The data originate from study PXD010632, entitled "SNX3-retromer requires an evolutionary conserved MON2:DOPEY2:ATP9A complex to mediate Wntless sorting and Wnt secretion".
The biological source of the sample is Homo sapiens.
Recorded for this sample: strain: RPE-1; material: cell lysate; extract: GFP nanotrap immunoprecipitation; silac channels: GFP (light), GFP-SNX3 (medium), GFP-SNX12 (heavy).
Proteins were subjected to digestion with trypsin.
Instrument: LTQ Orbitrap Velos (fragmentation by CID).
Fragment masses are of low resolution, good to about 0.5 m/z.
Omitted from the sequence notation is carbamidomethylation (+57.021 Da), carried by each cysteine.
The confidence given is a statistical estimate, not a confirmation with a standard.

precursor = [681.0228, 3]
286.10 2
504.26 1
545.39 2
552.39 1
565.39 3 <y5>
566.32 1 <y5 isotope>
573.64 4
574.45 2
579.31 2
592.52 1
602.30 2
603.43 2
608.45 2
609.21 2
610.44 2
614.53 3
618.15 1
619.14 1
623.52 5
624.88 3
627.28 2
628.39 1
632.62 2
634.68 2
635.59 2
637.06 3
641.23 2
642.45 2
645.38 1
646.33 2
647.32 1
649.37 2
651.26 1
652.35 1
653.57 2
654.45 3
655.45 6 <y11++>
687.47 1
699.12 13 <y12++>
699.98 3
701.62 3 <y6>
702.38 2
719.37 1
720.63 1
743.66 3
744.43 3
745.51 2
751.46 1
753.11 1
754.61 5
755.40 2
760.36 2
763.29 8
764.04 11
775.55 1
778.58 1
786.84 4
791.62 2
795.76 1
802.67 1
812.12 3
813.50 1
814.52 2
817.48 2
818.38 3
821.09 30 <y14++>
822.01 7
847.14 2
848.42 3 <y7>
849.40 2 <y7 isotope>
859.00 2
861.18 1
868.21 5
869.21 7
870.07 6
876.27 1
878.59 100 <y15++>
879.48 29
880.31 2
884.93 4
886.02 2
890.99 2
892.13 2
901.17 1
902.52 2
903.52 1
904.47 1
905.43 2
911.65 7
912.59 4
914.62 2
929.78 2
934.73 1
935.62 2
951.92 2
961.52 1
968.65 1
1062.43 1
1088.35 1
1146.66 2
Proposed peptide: DGIDDESYGQIFK(+8)PIISK(+8) - 99%
Calculated mass: 2040.0386 Da
Precursor error: +3.9 ppm
Share of listed intensity explained: 40%
Bonds covered: 7 of 17
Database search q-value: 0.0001
From protein: Histone deacetylase 2 (HDAC2, Q92769)
Residues: 231-248
Protein's organism: Homo sapiens